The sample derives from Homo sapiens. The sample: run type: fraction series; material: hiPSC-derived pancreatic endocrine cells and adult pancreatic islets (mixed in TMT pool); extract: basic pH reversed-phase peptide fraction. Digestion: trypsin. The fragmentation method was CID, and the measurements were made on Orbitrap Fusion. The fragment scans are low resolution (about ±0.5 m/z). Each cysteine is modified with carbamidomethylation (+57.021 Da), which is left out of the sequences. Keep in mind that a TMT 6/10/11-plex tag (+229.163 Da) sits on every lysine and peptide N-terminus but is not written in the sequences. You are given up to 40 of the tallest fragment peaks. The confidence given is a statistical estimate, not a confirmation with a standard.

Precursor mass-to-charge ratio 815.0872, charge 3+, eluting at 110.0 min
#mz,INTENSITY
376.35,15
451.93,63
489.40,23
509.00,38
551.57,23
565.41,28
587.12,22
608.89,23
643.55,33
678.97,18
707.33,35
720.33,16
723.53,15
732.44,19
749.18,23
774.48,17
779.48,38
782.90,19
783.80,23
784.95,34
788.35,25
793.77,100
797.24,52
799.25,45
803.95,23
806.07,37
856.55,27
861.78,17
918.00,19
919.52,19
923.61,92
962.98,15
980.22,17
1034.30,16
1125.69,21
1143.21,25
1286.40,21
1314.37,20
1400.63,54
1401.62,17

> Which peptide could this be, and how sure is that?
KVTDNISSCMENFNLGR (confidence 0.99)

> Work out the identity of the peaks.
  720.33 y6
  980.22 y8
  1314.37 y11
  451.93 b4++
  509.00 b5++
  565.41 b6++
  608.89 b7++
  732.44 b9++
  919.52 b12++
  643.55 b8-H2O++
  723.53 b9-H2O++